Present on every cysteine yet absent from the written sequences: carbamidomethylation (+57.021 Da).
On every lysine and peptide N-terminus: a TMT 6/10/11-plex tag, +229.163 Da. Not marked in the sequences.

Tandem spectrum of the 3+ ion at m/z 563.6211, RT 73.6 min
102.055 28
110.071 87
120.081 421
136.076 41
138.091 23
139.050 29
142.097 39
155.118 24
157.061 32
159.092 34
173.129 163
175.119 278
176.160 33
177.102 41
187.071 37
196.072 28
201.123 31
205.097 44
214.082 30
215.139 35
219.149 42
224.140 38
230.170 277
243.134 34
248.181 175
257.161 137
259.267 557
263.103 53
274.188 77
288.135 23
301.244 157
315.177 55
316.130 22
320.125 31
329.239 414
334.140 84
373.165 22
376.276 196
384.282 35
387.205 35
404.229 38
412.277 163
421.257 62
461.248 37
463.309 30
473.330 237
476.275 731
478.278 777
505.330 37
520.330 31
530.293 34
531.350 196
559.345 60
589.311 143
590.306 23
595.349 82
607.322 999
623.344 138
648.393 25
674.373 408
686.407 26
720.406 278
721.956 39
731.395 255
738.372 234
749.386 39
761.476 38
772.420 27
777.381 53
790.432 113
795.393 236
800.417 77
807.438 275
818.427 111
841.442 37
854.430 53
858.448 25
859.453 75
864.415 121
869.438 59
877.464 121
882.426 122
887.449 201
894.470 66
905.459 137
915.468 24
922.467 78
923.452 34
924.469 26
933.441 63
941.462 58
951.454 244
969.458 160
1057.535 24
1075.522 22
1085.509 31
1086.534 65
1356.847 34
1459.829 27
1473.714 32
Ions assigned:
175.12 y_1 +R
274.19 y_2 +V
421.26 y_3 +F
478.28 y_4 +G
607.32 y_5 +E
720.41 y_6 +I
807.44 y_7 +S
894.47 y_8 +S
329.24 b_1 +V
476.28 b_2 +M[+15.9949]
623.34 b_3 +F
738.37 b_4 +D
795.39 b_5 +G
882.43 b_6 +S
969.46 b_7 +S
257.16 y_2-NH3
461.25 y_4-NH3
589.31 y_5-H2O
412.28 b_2-CH4SO
559.35 b_3-CH4SO
674.37 b_4-CH4SO
731.40 b_5-CH4SO
777.38 b_5-H2O
818.43 b_6-CH4SO
864.42 b_6-H2O
905.46 b_7-CH4SO
951.45 b_7-H2O
301.24 a_1
595.35 a_3
854.43 a_6
941.46 a_7
173.13 int. SI-CO
177.10 int. GF-CO
187.07 int. EG
201.12 int. SI
205.10 int. GF
215.14 int. IE-CO
243.13 int. IE
263.10 int. FD
316.13 int. EGF-H2O
320.13 int. FDG
334.14 int. EGF
102.06 imm. E
120.08 imm. F
230.17 whole tag
Assignment: VM[+15.9949]FDGSSIEGFVR
How sure: 0.99
PTMs: oxidation on M2
Calculated mass: 1687.8442 Da
Precursor error: -1.6 ppm
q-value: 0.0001
Source protein: Glutamine synthetase (glnA, P12425)
Protein positions: 50-62
Species: Bacillus subtilis
Observed mass: 1687.841 Da
Residues the ladder does not order: none

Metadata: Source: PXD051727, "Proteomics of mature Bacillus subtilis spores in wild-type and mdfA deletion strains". The sample is from Bacillus subtilis PY79. The study asks how metabolic differentiation during sporulation, which depends on the mdfA (yjbA) gene, affects the proteome of mature Bacillus subtilis spores. Wild-type and mdfA deletion spores were labelled with two TMT10plex tags (129C and 130N), combined, and split into eight high-pH reversed-phase fractions. Experimental condition: strain: PY79; material: mature spores; extract: high pH reversed-phase peptide fraction; fraction: 5. Proteins were cut into peptides with trypsin. The data come from Orbitrap Fusion.